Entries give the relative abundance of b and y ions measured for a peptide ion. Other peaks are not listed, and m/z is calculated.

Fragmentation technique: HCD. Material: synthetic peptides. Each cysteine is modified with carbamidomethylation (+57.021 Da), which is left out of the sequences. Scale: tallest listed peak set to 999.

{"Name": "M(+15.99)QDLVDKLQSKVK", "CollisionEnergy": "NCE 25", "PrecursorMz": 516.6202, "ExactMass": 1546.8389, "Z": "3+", "mz": [147.113,246.181,276.101,351.729,391.128,415.777,461.308,473.290,504.212,522.824,544.276,579.366,589.367,603.281,636.880,651.840,700.909,702.451,718.308,846.403], "height": [82,33,229,82,98,115,98,164,98,360,33,360,147,65,999,16,164,82,49,16], "assignment": ["y1","y2","b2","y6 2+","b3","y7 2+","y4","y8 2+","b4","y9 2+","b9 2+","y10 2+","y5","b5","y11 2+","b11 2+","y12 2+","y6","b6","b7"]}

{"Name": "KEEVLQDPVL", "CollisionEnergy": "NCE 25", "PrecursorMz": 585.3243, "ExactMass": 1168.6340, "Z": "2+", "mz": [132.102,231.170,258.145,328.223,364.203,387.187,421.716,443.250,470.243,486.256,519.777,571.309,599.340,684.393,727.398,842.425,939.478,1038.547], "height": [240,40,20,270,20,40,190,190,999,170,130,60,180,70,240,759,150,340], "assignment": ["y1","y2","b2","y3","b6 2+","b3","b7 2+","y4","b8 2+","b4","b9 2+","y5","b5","y6","b6","b7","b8","b9"]}

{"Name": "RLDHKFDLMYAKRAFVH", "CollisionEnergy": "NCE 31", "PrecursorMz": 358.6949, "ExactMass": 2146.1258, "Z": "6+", "mz": [156.077,255.145,261.643,270.192,276.833,304.828,315.180,325.690,331.187,374.867,379.227,385.219,399.224,402.214,414.746,456.738,496.277,513.280,522.278,561.797,578.800,629.352,650.373,757.447,828.484,991.547], "height": [999,90,60,160,10,80,40,200,40,40,160,480,140,20,290,200,320,190,190,110,10,20,30,30,50,20], "assignment": ["y1","y2","b4 2+","b2","y7 3+","b7 3+","y5 2+","b5 2+","y8 3+","y9 3+","y6 2+","b3","b6 2+","y3","y7 2+","b7 2+","y8 2+","b8 2+","b4","y9 2+","b9 2+","y5","b5","y6","y7","y8"]}

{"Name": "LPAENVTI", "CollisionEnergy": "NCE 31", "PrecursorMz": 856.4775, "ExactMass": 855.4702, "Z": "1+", "mz": [211.144,233.150,282.181,411.224,525.267,624.335,725.383], "height": [599,120,669,769,999,929,180], "assignment": ["b2","y2","b3","b4","b5","b6","b7"]}